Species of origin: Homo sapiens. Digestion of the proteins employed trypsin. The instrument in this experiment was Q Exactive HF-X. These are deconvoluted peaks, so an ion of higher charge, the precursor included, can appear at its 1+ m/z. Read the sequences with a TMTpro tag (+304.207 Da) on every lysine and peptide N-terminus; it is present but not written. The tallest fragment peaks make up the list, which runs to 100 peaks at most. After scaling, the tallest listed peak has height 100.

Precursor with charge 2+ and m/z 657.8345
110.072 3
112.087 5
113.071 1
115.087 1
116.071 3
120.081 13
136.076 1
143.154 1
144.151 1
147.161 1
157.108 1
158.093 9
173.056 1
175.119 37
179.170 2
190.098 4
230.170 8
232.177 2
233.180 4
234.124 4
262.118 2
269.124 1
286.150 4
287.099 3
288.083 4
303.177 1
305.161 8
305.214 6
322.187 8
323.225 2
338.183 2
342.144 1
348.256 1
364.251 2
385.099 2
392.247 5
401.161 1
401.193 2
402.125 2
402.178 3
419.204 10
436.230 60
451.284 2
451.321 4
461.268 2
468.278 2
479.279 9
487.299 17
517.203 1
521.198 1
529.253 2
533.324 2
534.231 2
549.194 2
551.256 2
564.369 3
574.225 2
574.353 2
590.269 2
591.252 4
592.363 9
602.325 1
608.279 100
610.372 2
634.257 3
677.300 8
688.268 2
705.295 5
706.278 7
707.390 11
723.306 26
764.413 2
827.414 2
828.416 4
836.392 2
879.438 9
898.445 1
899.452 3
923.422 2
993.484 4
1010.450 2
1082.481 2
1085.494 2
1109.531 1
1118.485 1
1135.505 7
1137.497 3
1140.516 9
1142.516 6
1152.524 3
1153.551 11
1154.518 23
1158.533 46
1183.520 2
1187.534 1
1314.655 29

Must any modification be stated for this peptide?
Yes, deamidation on N4.

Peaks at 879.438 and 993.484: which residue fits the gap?
Gap of 114.046 observed, consistent with residue mass 114.043 for asparagine (N).

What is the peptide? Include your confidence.
SSLN[+0.9840]GDNFR 99%

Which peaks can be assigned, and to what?
175.119  y1
322.187  y2
436.230  y3
551.256  y4
608.279  y5
723.306  y6
836.392  y7
923.422  y8
392.247  b1
479.279  b2
592.363  b3
707.390  b4
764.413  b5
879.438  b6
993.484  b7
157.108  y1-H2O
158.093  y1-NH3
305.161  y2-NH3
419.204  y3-NH3
534.231  y4-NH3
590.269  y5-H2O
591.252  y5-NH3
705.295  y6-H2O
706.278  y6-NH3
461.268  b2-H2O
574.353  b3-H2O
364.251  a1
451.284  a2
564.369  a3
1314.655  parent
173.056  internal N[+0.9840]G
234.124  internal NF-CO
262.118  internal NF
287.099  internal GDN
288.083  internal N[+0.9840]GD
402.125  internal N[+0.9840]GDN
112.087  immonium R-NH3
120.081  immonium F
305.214  intact tag

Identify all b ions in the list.
b1, b2, b3, b4, b5, b6 and b7.

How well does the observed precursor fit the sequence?
Referenced to the computed m/z of 657.8341, the error is +0.6 ppm.

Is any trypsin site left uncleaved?
There are none.